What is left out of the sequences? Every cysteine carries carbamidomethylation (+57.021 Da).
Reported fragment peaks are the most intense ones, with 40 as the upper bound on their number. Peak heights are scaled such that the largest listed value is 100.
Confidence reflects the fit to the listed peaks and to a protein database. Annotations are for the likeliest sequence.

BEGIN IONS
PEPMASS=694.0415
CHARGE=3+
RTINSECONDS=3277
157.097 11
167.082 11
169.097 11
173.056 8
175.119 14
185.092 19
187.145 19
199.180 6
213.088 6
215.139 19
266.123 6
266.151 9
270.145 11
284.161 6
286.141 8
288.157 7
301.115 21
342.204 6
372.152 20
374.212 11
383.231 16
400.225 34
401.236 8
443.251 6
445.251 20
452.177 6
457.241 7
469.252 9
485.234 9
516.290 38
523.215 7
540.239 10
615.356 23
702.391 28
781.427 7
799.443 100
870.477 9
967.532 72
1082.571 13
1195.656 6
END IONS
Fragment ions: y1 +R = 175.119 | y3 +AQ = 374.212 | y4 +A = 445.251 | y5 +A = 516.290 | y6 +V = 615.356 | y7 +S = 702.391 | y8 +P = 799.443 | y8++ = 400.225 | y9 +A = 870.477 | y10 +P = 967.532 | y12 +LD = 1195.656 | b2 +GD = 173.056 | b3 +Q = 301.115 | b4 +A = 372.152 | b5 +L = 485.234 | y8-H2O = 781.427 | a5 = 457.241 | PS-CO internal = 157.097 | PS-H2O internal = 167.082 | PA internal = 169.097 | PS internal = 185.092 | TL-CO internal = 187.145 | DP internal = 213.088 | TL internal = 215.139 | PAP internal = 266.151 | SVT-H2O internal = 270.145 | PSV internal = 284.161 | SVT internal = 288.157 | LLD internal = 342.204 | LSVT internal = 401.236 | TLLD internal = 443.251
Suggested sequence: GDQALSVTLLDPAPSVAAAQR (near certain, 99%)
Modifications: none
Matched intensity: 88%
Bond coverage: 14 of 20
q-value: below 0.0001

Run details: Taxonomy: Streptomyces peucetius subsp. caesius. Biomass lysed in SDS buffer, chloroform-methanol precipitation, RapiGest, DTT/iodoacetamide, trypsin digestion, StageTip C18 desalting; nanoLC (HSS T3 C18) on Q Exactive HF, positive DDA, MaxQuant LFQ. Enzyme: trypsin. The peptide ions were fragmented by HCD; the mass spectrometer was Q Exactive HF.